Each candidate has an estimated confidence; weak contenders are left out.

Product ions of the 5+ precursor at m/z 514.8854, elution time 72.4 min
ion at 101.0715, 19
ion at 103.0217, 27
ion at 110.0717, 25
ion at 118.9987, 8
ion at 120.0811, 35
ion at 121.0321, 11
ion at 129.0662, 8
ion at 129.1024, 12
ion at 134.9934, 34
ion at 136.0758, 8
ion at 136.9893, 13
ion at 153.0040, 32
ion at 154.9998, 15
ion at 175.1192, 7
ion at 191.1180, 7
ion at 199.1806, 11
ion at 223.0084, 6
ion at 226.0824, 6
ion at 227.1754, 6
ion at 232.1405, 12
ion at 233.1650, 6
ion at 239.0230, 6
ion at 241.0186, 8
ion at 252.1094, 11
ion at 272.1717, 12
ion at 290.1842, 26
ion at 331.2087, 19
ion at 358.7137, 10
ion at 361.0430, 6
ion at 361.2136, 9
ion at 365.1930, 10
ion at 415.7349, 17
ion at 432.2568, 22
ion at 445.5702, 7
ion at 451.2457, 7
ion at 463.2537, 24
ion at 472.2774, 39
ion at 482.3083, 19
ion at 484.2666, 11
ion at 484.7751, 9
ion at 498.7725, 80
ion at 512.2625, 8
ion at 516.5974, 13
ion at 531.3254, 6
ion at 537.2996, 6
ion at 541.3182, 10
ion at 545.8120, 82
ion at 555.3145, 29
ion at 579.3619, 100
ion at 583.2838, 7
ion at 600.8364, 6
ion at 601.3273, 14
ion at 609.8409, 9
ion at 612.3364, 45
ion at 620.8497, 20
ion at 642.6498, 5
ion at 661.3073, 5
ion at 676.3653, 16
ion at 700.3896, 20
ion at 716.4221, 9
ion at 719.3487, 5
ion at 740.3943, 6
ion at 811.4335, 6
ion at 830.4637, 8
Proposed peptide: LLAHQHPQAINQQFLNHPPIPR via the M+1 peak, high, 90%
Formula: C117H181N37O29
Calculated mass: 2568.3826 Da
Intensity explained: 65%
Protein: DNA-binding protein SATB2 (SATB2, Q9UPW6)
Protein positions: 326-347
Taxon: Homo sapiens
Measured neutral mass: 2569.391 Da (M+1 peak)
Order taken from the database: A3-H6, P7-Q8, P19-I20
Marked peaks:
175.12: y1
272.17: y2
482.31: y4
579.36: y5
290.18: y5++
716.42: y6
358.71: y6++
830.46: y7
415.73: y7++
472.28: y8++
545.81: y9++
609.84: y10++
227.18: b2
700.39: b6
463.25: b8++
498.77: b9++
555.31: b10++
612.34: b11++
676.37: b12++
451.25: b12+++
740.39: b13++
537.30: y9-NH3++
601.33: y10-NH3++
199.18: a2
252.11: internal NH
365.19: internal LNH
512.26: internal FLNH
101.07: imm Q
110.07: imm H
120.08: imm F

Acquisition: The sample was obtained from Homo sapiens. The sample: strain: U2OS; material: cells; method: Q Exactive HF. Digest: trypsin. Fragmentation: HCD.